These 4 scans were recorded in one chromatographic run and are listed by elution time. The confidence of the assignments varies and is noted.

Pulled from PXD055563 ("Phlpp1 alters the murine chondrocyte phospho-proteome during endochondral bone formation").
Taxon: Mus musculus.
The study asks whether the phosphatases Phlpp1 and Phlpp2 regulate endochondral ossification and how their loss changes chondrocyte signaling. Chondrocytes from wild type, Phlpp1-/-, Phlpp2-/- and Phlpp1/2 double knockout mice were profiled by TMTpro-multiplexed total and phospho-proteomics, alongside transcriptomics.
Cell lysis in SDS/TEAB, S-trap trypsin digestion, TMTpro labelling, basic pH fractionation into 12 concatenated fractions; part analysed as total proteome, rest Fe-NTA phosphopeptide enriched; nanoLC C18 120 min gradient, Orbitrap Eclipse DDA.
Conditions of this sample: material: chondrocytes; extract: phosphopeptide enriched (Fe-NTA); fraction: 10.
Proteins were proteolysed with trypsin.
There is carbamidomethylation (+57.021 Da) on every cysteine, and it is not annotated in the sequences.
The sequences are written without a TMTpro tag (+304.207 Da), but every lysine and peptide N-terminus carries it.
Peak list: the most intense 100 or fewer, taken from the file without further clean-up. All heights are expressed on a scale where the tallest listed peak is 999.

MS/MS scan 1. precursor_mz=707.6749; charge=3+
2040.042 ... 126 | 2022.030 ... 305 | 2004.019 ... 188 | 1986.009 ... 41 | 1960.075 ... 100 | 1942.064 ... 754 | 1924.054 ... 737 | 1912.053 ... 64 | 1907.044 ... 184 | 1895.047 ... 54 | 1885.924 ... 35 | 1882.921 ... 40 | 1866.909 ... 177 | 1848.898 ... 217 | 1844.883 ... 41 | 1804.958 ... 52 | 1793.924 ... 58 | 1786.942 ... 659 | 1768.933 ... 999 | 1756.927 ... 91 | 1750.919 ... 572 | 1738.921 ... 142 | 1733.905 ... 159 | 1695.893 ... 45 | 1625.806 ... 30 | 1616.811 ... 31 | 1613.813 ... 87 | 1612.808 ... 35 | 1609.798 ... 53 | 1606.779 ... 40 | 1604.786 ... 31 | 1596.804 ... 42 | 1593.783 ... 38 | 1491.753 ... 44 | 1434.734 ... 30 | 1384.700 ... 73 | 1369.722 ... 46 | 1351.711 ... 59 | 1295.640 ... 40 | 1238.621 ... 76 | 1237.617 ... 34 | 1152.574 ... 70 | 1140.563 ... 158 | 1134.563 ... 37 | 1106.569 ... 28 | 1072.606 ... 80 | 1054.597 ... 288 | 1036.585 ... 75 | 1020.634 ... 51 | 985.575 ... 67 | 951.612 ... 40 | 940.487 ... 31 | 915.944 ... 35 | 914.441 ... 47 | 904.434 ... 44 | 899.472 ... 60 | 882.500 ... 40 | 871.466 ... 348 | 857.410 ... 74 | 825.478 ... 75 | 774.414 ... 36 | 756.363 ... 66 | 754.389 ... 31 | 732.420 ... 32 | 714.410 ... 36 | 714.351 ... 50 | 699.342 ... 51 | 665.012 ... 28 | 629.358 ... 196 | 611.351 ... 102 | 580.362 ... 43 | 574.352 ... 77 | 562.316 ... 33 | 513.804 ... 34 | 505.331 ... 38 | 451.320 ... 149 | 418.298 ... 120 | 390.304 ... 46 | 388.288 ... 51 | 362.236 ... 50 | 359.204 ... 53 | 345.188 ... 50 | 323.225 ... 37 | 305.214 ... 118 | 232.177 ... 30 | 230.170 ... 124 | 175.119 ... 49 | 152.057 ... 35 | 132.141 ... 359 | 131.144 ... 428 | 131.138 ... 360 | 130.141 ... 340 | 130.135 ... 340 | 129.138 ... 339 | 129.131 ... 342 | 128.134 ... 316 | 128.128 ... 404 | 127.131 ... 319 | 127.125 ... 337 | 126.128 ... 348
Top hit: LSS(+79.97)TGPRS(+79.97)PYCK
Confidence: 85%
Modifications: phosphorylation on S3 and phosphorylation on S8; Precursor error: +0.2 ppm; Bond coverage: 6 of 11; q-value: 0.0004; Protein match: ATPase family AAA domain-containing protein 2 (Atad2, G3X963); Observed mass: 2120.003 Da; Stretches of unproven order: S3-S8
Fragment annotation: 126.13 [tag reporter], 127.13 [tag reporter], 127.13 [tag reporter], 128.13 [tag reporter], 128.13 [tag reporter], 129.13 [tag reporter], 129.14 [tag reporter], 130.14 [tag reporter], 130.14 [tag reporter], 131.14 [tag reporter], 131.14 [tag reporter], 132.14 [tag reporter], 305.21 [intact tag], 390.30 [a1], 418.30 [b1], 451.32 [y1], 505.33 [b2], 574.35 [b3-H3PO4], 611.35 [y2], 732.42 [b5-H3PO4], 774.41 [y3], 871.47 [y4], 940.49 [y5-H3PO4], 985.58 [b7-H3PO4], 1152.57 [b8-H3PO4], 1351.71 [y9-H3PO4]

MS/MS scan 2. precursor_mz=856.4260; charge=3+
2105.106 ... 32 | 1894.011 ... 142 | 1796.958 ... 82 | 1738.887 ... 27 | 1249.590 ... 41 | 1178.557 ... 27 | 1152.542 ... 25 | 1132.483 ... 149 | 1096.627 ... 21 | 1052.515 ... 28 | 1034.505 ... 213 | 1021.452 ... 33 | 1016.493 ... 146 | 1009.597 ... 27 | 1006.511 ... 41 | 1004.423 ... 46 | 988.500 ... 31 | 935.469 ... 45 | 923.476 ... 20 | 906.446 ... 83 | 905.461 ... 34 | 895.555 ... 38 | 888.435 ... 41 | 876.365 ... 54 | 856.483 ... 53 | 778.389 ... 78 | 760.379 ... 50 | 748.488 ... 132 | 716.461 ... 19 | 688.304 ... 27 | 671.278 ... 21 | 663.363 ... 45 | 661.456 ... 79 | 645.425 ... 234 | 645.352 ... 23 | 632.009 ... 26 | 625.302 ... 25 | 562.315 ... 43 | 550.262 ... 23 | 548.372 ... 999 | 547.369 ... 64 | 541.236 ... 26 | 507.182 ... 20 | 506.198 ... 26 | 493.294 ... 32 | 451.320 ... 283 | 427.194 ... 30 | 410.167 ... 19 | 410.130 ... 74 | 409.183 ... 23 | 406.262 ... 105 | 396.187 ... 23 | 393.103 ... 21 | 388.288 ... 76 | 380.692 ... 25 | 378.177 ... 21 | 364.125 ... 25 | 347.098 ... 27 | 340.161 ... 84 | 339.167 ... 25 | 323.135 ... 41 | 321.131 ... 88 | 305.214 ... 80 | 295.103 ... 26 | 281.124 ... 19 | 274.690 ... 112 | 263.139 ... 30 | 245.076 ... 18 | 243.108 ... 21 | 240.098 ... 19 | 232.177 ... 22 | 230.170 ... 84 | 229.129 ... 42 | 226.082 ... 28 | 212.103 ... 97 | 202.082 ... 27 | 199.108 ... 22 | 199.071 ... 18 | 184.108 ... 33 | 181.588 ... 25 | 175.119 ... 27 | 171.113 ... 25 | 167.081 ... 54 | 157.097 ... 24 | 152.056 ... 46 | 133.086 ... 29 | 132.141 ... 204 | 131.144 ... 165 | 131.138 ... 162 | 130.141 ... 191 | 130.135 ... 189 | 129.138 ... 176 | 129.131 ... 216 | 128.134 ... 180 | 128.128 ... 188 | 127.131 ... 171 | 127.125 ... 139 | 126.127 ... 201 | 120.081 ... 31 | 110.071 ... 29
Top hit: TSS(+79.97)TDQQPNQSNFSLPK
Confidence: 80%
Alternatives: TSST(+79.97)DQQPNQSNFSLPK - 15%
Protein match: Rab11 family-interacting protein 1 (Rab11fip1, Q9D620); Observed mass: 2566.256 Da
Fragment annotation (top candidate): 120.08 [immonium F], 126.13 [tag reporter], 127.13 [tag reporter], 127.13 [tag reporter], 128.13 [tag reporter], 128.13 [tag reporter], 129.13 [tag reporter], 129.14 [tag reporter], 130.14 [tag reporter], 130.14 [tag reporter], 131.14 [tag reporter], 131.14 [tag reporter], 132.14 [tag reporter], 184.11 [internal PN-CO], 202.08 [internal SN], 212.10 [internal PN], 243.11 [internal NQ], 274.69 [y2 2+], 305.21 [intact tag], 340.16 [internal QPN], 406.26 [b1], 427.19 [internal PNQS], 451.32 [y1], 493.29 [b2], 541.24 [internal PNQSN], 548.37 [y2], 562.32 [b3-H3PO4], 661.46 [y3], 663.36 [b4-H3PO4], 688.30 [internal PNQSNF], 748.49 [y4], 778.39 [b5-H3PO4], 876.37 [b5], 895.56 [y5], 906.45 [b6-H3PO4], 1004.42 [b6], 1009.60 [y6], 1034.51 [b7-H3PO4], 1096.63 [y7], 1132.48 [b7]

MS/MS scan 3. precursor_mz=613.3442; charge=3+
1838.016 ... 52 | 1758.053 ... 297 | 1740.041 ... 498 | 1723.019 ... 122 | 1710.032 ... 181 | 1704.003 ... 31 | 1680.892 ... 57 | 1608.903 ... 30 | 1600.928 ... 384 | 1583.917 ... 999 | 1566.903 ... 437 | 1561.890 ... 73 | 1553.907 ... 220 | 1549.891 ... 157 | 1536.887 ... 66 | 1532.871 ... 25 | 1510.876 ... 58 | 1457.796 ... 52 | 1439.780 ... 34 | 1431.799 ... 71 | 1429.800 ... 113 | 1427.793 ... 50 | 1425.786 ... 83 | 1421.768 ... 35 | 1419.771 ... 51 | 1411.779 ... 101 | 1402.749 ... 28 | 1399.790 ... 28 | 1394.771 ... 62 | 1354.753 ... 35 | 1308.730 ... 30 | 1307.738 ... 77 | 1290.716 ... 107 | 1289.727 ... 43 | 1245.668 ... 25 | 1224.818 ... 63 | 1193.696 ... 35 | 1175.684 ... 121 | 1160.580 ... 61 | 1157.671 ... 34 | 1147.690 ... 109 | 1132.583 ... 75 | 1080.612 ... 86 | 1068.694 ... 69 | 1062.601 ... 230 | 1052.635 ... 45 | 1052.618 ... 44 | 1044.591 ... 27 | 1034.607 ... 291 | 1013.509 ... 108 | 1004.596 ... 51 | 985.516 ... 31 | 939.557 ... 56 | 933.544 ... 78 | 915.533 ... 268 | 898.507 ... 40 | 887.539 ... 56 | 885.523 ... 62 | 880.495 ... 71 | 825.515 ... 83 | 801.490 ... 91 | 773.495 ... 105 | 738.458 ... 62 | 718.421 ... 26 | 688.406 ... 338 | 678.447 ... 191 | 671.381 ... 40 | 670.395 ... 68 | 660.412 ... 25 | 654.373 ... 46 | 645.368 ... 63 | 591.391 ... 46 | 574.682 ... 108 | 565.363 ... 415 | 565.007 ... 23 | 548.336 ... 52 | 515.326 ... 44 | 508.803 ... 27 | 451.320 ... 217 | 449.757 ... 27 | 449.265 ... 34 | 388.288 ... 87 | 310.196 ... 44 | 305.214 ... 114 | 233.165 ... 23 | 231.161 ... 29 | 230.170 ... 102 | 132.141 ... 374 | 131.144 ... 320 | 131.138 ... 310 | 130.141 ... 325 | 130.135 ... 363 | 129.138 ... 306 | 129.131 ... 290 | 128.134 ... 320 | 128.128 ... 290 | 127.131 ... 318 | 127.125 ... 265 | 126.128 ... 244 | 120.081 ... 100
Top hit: RASS(+79.97)LNFLNK
Confidence: 95%
Modifications: phosphorylation on S4; Precursor error: -0.0 ppm; Bond coverage: 8 of 9; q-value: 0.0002; Protein match: Kinesin light chain 2 (Klc2, O88448); Observed mass: 1837.011 Da; Stretches of unproven order: A2-S3
Fragment annotation: 120.08 [immonium F], 126.13 [tag reporter], 127.13 [tag reporter], 127.13 [tag reporter], 128.13 [tag reporter], 128.13 [tag reporter], 129.13 [tag reporter], 129.14 [tag reporter], 130.14 [tag reporter], 130.14 [tag reporter], 131.14 [tag reporter], 131.14 [tag reporter], 132.14 [tag reporter], 231.16 [b1 2+], 305.21 [intact tag], 310.20 [b3 2+], 451.32 [y1], 515.33 [b2-NH3], 548.34 [y2-NH3], 565.36 [y2], 591.39 [a3], 645.37 [b9-H3PO4 2+], 678.45 [y3], 688.41 [b4-H3PO4], 801.49 [b5-H3PO4], 825.52 [y4], 915.53 [b6-H3PO4], 939.56 [y5], 985.52 [a6], 1013.51 [b6], 1052.64 [y6], 1062.60 [b7-H3PO4], 1132.58 [a7], 1160.58 [b7], 1175.68 [b8-H3PO4], 1289.73 [b9-H3PO4], 1838.02 [prec]

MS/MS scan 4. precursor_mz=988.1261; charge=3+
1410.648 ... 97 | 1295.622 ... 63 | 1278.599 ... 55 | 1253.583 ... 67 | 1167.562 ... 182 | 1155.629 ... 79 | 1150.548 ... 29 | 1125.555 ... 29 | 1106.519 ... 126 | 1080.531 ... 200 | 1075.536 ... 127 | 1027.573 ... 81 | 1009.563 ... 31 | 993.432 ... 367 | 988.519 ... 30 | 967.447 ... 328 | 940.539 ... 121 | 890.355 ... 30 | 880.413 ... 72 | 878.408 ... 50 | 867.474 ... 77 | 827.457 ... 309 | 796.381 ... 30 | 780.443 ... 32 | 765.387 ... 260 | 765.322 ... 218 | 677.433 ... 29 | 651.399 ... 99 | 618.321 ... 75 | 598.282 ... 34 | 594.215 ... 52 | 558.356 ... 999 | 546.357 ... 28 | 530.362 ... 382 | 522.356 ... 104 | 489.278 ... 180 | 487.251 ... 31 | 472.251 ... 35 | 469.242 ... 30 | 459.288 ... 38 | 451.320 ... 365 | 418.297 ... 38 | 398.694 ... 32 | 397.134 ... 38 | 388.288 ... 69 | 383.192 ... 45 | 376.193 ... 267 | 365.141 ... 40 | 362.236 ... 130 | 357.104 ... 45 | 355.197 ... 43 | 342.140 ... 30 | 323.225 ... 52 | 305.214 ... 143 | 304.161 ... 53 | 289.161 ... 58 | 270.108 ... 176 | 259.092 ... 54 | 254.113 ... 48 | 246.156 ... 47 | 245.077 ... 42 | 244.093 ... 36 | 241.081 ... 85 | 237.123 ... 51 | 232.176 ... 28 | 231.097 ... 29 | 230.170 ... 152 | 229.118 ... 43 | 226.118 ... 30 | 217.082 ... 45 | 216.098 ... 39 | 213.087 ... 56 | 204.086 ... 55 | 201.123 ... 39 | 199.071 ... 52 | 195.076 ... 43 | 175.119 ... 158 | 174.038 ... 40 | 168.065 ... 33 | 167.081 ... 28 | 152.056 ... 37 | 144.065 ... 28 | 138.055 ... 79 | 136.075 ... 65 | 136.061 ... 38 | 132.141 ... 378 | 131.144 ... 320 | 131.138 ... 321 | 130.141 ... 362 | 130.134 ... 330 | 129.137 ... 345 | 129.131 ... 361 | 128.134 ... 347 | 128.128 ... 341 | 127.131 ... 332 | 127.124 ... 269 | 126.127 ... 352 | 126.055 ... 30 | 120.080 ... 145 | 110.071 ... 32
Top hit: GPVPGDLSQTS(+79.97)EDQSLSDFEISNR
Confidence: 75%
Alternatives: GPVPGDLSQT(+79.97)SEDQSLSDFEISNR - 25%
Protein match: Sorting nexin-29 (Snx29, Q9D3S3); Observed mass: 2961.356 Da
Fragment annotation (top candidate): 120.08 [immonium F], 126.13 [tag reporter], 127.12 [tag reporter], 127.13 [tag reporter], 128.13 [tag reporter], 128.13 [tag reporter], 129.13 [tag reporter], 129.14 [tag reporter], 130.13 [tag reporter], 130.14 [tag reporter], 131.14 [tag reporter], 131.14 [tag reporter], 132.14 [tag reporter], 175.12 [y1], 201.12 [internal LS], 216.10 [internal SQ], 217.08 [internal ED-CO], 229.12 [internal DL], 244.09 [internal DQ], 245.08 [internal ED], 270.11 [internal PGD], 289.16 [y2], 305.21 [intact tag], 362.24 [b1], 376.19 [y3], 383.19 [internal PGDL], 459.29 [b2], 472.25 [y4-NH3], 489.28 [y4], 530.36 [a3], 558.36 [b3], 598.28 [internal PGDLSQ], 618.32 [y5], 765.39 [y6], 827.46 [b6], 880.41 [y7], 940.54 [b7], 967.45 [y8], 1009.56 [b8-H2O], 1027.57 [b8], 1080.53 [y9], 1155.63 [b9], 1167.56 [y10], 1278.60 [y11-NH3], 1295.62 [y11], 1410.65 [y12]